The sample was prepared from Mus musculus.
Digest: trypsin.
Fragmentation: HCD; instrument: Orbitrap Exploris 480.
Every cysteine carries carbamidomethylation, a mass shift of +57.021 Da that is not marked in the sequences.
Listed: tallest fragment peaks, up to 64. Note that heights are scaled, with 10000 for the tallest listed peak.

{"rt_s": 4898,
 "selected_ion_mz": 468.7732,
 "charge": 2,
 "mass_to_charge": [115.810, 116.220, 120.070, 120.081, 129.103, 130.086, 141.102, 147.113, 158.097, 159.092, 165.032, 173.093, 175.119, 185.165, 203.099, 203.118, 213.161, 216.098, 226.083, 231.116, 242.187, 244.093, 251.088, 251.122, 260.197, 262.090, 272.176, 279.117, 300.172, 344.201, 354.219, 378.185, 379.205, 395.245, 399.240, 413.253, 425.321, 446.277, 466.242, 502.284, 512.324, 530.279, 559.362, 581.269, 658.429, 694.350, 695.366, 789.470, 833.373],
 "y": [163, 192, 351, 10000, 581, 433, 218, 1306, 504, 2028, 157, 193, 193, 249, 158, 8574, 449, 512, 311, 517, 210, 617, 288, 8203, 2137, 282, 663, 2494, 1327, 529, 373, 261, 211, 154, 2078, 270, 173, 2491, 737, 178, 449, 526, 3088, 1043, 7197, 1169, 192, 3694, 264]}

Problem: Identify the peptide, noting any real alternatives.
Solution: FMVLWLK
Confidence: 0.99

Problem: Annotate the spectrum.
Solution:
- 120.081: imm F
- 129.103: y1-H2O
- 130.086: y1-NH3
- 147.113: y1
- 159.092: imm W
- 185.165: int. VL-CO
- 213.161: int. VL
- 231.116: int. MV
- 242.187: y2-H2O
- 251.122: a2
- 260.197: y2
- 272.176: int. LW-CO
- 279.117: b2
- 300.172: int. LW
- 344.201: int. MVL
- 378.185: b3
- 399.240: int. VLW
- 413.253: int. LWL
- 446.277: y3
- 512.324: int. VLWL
- 530.279: int. MVLW
- 559.362: y4
- 658.429: y5
- 789.470: y6

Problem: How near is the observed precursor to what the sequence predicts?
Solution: +1.7 ppm, based on a calculated m/z of 468.7724.

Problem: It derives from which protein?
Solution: Chloride intracellular channel protein 1 (Clic1, Q9Z1Q5), residues 31 to 37.